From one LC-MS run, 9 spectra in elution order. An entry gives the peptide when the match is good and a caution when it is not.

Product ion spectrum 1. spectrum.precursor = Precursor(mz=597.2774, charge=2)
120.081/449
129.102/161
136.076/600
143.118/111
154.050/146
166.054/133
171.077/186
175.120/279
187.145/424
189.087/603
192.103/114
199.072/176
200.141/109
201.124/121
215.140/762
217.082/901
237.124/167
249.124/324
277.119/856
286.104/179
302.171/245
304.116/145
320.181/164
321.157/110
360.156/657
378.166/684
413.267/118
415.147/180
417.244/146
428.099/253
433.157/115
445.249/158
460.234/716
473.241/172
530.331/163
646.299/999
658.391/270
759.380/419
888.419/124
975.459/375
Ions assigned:
175.120: y1 +R
460.234: y4 +PMG
646.299: y6 +GE
759.380: y7 +L
888.419: y8 +E
975.459: y9 +S
217.082: b2 +SE
304.116: b3 +S
433.157: b4 +E
199.072: b2-H2O
286.104: b3-H2O
415.147: b4-H2O
189.087: a2
Potential peptides:
  SESELGEPMGR via the M+2 peak (90%)
Formula: C47H78N14O20S
Matched intensity: 40%
Order taken from the database: S1-E2, G6-E7, P8-G10

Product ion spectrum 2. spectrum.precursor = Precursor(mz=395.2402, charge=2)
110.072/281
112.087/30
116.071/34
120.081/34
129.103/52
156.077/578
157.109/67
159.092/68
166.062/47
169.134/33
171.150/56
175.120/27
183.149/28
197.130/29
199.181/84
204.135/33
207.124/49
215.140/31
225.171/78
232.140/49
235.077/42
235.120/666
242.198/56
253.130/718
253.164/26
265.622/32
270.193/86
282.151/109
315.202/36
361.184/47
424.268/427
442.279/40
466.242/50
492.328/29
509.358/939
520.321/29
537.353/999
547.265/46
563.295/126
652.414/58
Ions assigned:
156.077: y1 +H
253.130: y2 +P
270.193: b2 +RI
424.268: b4 +PG
537.353: b5 +I
235.120: y2-H2O
253.164: b2-NH3
520.321: b5-NH3
242.198: a2
509.358: a5
110.072: imm H
112.087: imm R-NH3
Potential peptides:
  RIPGIPH (90%)
Formula: C36H60N12O8
Matched intensity: 77%
Order taken from the database: R1-I2, P3-G4

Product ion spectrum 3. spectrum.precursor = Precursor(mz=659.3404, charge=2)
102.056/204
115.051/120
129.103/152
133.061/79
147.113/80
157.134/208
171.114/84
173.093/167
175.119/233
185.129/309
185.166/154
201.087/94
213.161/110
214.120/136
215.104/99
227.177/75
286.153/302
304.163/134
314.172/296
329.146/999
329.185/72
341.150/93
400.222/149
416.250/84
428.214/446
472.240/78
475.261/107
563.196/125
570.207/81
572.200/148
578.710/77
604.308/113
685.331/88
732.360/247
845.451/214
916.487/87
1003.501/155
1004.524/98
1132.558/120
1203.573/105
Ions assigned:
175.119: y1 +R
475.261: y4 +ATQ
604.308: y5 +E
732.360: y6 +Q
845.451: y7 +I
916.487: y8 +A
1003.501: y9 +S
1132.558: y10 +E
185.129: b2 +IA
314.172: b3 +E
472.240: b5 +SA
286.153: y2-NH3
157.134: a2
329.146: int QEA
400.222: int SAIQ
102.056: imm E
Potential peptides:
  IAESAIQEATQR via the M+1 peak (90%)
Formula: C54H93N17O21
Matched intensity: 57%
Order taken from the database: I1-A2, A9-Q11

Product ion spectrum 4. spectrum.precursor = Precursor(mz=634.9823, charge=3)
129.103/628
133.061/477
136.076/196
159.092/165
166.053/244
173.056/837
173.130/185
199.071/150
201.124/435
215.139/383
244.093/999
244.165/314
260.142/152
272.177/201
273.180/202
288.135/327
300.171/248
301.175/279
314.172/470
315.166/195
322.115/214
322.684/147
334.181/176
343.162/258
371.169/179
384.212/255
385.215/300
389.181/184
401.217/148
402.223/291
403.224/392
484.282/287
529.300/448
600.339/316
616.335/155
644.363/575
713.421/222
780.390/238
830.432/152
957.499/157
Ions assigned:
644.363: y6
322.684: y6 2+
957.499: y10
780.390: y15 2+
173.056: b2 +DG
244.093: b3 +A
343.162: b4 +V
129.103: y1-H2O
201.124: y4-NH3 2+
529.300: y5-H2O
314.172: y6-NH3 2+
315.166: a4
Potential peptides:
  DGAVVDKMEGANAPELASK via the M+1 peak (90%)
Formula: C79H132N22O30S
Matched intensity: 44%
Order taken from the database: D1-G2, V5-E9, G10-A13, P14-K19

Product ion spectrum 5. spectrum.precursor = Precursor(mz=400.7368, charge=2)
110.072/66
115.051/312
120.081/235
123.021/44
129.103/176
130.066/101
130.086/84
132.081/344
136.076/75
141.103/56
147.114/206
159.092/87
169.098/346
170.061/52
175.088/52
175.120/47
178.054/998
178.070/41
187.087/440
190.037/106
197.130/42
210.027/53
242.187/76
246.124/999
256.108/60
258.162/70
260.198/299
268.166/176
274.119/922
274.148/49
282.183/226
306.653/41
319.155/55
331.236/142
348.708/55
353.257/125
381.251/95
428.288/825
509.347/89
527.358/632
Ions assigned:
147.114: y1 +K
260.198: y2 +I
331.236: y3 +A
428.288: y4 +P
527.358: y5 +V
274.119: b2 +SW
129.103: y1-H2O
130.086: y1-NH3
242.187: y2-H2O
348.708: y6-NH3 2+
256.108: b2-H2O
246.124: a2
141.103: int PA-CO
169.098: int PA
197.130: int VP
268.166: int VPA
282.183: int PAI
381.251: int VPAI
159.092: imm W
Potential peptides:
  SWVPAIK (99%)
Formula: C39H61N9O9
Matched intensity: 62%
Order taken from the database: S1-W2

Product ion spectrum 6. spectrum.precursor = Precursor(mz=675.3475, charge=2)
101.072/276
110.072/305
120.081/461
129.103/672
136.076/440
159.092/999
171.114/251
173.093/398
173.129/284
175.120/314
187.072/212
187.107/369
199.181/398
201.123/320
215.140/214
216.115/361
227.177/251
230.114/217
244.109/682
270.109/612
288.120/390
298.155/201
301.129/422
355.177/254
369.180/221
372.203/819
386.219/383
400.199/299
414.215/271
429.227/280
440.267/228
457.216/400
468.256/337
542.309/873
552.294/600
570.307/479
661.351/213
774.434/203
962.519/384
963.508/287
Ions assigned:
661.351: y7
774.434: y8 +L
962.519: y10 +ST
187.072: b2 +DA
288.120: b3 +T
129.103: y1-H2O
187.107: y2-NH3
270.109: b3-H2O
369.180: b4-H2O
Potential peptides:
  DATVSTLATEVGGK via the M+1 peak (85%)
  anything else (15%)
Formula: C56H97N15O23
Matched intensity: 21%
Order taken from the database: D1-A2, S5-T6, A8-K14

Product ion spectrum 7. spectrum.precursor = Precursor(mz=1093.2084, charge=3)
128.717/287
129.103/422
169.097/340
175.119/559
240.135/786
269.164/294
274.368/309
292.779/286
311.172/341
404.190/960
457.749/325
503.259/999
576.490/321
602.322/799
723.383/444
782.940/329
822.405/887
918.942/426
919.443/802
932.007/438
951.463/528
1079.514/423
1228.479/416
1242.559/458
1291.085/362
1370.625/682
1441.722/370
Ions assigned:
175.119: y1 +R
404.190: y3 +ND
503.259: y4 +V
602.322: y5 +V
822.405: y7 +GY
951.463: y8 +E
1079.514: y9 +Q
1242.559: y10 +Y
1370.625: y11 +Q
918.942: y17 2+
169.097: int PA
240.135: int PAA
311.172: int APAA
919.443: y17 2+ iso1
Potential peptides:
  VVKEEQGPAATATSAPAAAGVQYQEGYVVNDR via the M+1 peak (45%)
  VVKEEQ[Deamidated]GPAATATSAPAAAGVQYQEGYVVNDR (40%)

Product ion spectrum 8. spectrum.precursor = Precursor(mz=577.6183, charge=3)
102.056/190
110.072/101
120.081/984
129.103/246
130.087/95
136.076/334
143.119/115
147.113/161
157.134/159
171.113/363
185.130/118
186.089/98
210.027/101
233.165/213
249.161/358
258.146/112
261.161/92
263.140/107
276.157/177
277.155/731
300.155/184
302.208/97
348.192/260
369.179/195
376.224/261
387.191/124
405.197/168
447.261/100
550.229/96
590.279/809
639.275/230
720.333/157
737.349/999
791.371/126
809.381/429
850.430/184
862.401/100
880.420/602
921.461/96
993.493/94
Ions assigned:
147.113: y1 +K
276.157: y2 +E
405.197: y3 +E
590.279: y5 +GQ
737.349: y6 +F
369.179: y6 2+
850.430: y7 +I
921.461: y8 +A
639.275: b6
809.381: b8 +VA
880.420: b9 +A
993.493: b10 +I
129.103: y1-H2O
130.087: y1-NH3
258.146: y2-H2O
387.191: y3-H2O
550.229: b5-H2O
720.333: b7-H2O
791.371: b8-H2O
862.401: b9-H2O
102.056: a1
143.119: int AV-CO
157.134: int AI-CO
171.113: int AV
185.130: int AI
186.089: int GQ
233.165: int IF-CO
261.161: int IF
300.155: int EAV
110.072: imm H
120.081: imm F
Potential peptides:
  ETAHEAVAAIFGQEEK via the M+1 peak (99%)
Formula: C75H116N20O27
Matched intensity: 77%
Order taken from the database: E1-A6, V7-A8, G12-Q13

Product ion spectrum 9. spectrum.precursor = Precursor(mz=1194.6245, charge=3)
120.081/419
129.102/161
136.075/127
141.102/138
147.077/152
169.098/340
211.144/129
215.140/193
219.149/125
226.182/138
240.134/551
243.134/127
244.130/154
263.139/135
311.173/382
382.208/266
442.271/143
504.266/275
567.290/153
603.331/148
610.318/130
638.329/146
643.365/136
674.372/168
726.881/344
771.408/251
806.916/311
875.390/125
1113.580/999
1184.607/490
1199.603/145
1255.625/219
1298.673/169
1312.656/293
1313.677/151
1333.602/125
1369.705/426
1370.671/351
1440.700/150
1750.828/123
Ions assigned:
504.266: y4
603.331: y5 +V
674.372: y6 +A
1113.580: y11
1184.607: y12 +A
1312.656: y14 +GA
1369.705: y15 +G
215.140: b2 +TL
643.365: b6
1199.603: b11
1298.673: b12 +V
129.102: y1-H2O
141.102: int AP-CO
169.098: int AP
240.134: int APA
243.134: int EL
244.130: int TAA
311.173: int APAA
382.208: int PAAAA
120.081: imm F
Potential peptides:
  TLVDTLQEELGVTAAAFAPAAAAGGAAPAEAAAVVEEK via the M+1 peak (90%)
Formula: C157H254N40O55
Matched intensity: 63%
Order taken from the database: T1-L2, V3-L6, Q7-G11, T13-A23, G25-A26, P28-A32, V35-K38

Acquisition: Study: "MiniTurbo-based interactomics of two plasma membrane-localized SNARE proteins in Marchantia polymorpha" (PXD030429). This sample is of Marchantia polymorpha origin. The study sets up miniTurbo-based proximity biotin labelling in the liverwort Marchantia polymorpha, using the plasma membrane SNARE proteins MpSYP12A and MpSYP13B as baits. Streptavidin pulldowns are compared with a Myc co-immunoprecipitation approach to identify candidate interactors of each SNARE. enzyme=trypsin. Measured on Q Exactive (HCD).